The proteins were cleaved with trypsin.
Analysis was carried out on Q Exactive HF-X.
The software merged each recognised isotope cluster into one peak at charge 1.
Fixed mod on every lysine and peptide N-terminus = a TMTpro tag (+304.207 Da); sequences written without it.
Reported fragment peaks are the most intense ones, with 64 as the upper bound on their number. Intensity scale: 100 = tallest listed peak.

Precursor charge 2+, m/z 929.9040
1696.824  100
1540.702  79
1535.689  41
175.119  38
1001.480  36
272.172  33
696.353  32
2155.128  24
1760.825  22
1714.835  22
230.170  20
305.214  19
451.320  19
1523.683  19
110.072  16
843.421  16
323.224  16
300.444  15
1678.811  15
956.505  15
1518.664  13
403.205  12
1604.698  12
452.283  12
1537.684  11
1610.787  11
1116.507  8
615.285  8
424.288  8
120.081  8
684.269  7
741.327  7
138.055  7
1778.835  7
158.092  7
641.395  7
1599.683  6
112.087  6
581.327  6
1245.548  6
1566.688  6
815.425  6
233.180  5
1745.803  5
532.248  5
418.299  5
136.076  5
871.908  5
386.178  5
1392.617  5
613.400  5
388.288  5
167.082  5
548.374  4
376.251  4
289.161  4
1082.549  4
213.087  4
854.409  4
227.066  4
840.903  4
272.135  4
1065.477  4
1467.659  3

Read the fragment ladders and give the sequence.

The 2+ precursor at m/z 929.9040 corresponds to a neutral mass of 1857.793 Da.

The y series goes from the C-terminus, and its starting value is water plus a proton (19.018):
y1 175.119: +156.101 = R
y2 289.161: +114.042 = N
y3 403.205: +114.044 = N
y4 532.248: +129.043 = E
Taking the last y ion from MH+ leaves 1326.55 = a gap (residues unknown)

b series (read from the N-terminus; start 1.007, a proton):
b1 452.283: +451.276 = F with the terminal +304.21
b2 581.327: +129.044 = E
b3 696.353: +115.026 = D
b4 843.421: +147.068 = F
b5 956.505: +113.084 = L/I

Across the two ladders, b 956.505 to the complement of y 532.248: 371.05 = a gap (residues unknown)

Reading, N- to C-terminus: FEDFL[gap 371.05]ENNR (unresolved stretches are given as masses). Mass does not tell L from I, so L stands for either.

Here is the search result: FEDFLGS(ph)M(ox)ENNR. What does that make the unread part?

The gap of 371.05 is GS(ph)M(ox), calculated 371.055.
The peptide's calculated mass is 1857.793 Da.

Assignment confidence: 99%
Identified fragments: 112.087 (imm. R-17), 120.081 (imm. F), 158.092 (y1-17), 175.119 (y1), 272.135 (y2-17), 289.161 (y2), 305.214 (tag ion), 386.178 (y3-17), 403.205 (y3), 424.288 (a1), 452.283 (b1), 532.248 (y4), 581.327 (b2), 615.285 (y5-64), 696.353 (b3), 815.425 (a4), 843.421 (b4), 956.505 (b5), 1065.477 (y9-98), 1082.549 (b7-98)